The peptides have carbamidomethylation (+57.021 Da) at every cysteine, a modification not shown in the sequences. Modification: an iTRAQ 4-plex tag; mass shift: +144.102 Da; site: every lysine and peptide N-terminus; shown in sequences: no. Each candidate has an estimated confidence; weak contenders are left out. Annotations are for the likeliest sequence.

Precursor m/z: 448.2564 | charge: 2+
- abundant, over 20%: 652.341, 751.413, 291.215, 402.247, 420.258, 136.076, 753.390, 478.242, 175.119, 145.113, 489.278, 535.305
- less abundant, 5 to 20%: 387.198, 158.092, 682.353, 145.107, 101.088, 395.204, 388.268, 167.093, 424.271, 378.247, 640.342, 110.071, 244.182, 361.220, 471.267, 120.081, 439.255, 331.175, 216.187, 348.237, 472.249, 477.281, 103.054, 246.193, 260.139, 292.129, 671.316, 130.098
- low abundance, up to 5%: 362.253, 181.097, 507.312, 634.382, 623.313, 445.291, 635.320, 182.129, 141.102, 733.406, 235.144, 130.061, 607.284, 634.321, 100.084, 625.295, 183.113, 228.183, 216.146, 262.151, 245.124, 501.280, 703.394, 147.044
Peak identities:
Imm-Y	136.076
y1-17	158.092
y1	175.119
a1	216.187
b1	244.182
precursor-18(2+)	439.255
y5-18	471.267
y5-17	472.249
y5	489.278
y6-18	634.321
y6-17	635.320
y6	652.341
b6-18	703.394
Sequence: VYVTGGR
Assignment confidence: 80%
Could also be: none found

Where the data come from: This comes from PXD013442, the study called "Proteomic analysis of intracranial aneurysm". The biological source of the sample is Homo sapiens. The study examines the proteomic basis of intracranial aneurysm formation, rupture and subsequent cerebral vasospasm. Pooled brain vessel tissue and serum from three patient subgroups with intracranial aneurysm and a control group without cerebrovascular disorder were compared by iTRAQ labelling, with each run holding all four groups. Protease for the digest: trypsin. Fragmentation was carried out by HCD, with LTQ Orbitrap as the instrument.